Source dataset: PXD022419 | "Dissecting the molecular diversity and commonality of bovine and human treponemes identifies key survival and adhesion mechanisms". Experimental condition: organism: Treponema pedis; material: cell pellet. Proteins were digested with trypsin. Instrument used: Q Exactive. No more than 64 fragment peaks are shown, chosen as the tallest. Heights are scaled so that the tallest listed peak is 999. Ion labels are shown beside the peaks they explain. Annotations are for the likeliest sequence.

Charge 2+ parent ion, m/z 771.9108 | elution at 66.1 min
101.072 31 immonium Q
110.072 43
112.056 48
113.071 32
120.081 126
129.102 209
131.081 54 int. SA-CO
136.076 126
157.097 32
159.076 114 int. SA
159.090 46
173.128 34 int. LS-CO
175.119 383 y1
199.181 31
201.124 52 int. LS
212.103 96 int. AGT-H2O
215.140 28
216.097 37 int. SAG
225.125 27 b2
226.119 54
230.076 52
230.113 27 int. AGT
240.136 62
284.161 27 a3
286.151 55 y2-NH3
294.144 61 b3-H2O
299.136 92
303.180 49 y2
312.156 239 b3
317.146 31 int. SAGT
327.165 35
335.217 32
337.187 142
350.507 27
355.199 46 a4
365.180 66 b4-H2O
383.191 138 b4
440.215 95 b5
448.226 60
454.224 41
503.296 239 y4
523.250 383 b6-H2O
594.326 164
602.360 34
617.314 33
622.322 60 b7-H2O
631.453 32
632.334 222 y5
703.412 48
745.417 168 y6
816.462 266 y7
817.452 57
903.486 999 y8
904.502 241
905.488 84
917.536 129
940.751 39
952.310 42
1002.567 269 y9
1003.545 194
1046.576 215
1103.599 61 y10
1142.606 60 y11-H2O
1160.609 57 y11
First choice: [Gln->pyro-Glu]-QLSAGTVSALESLQR
Est. probability: 99%
Calculated monoisotopic mass: 1541.8049 Da | Error: +1.4 ppm | Explained intensity: 63% | Bonds covered: 12 of 14 | Observed mass: 1541.807 Da | Order taken from the database: Q1-L2, S12-L13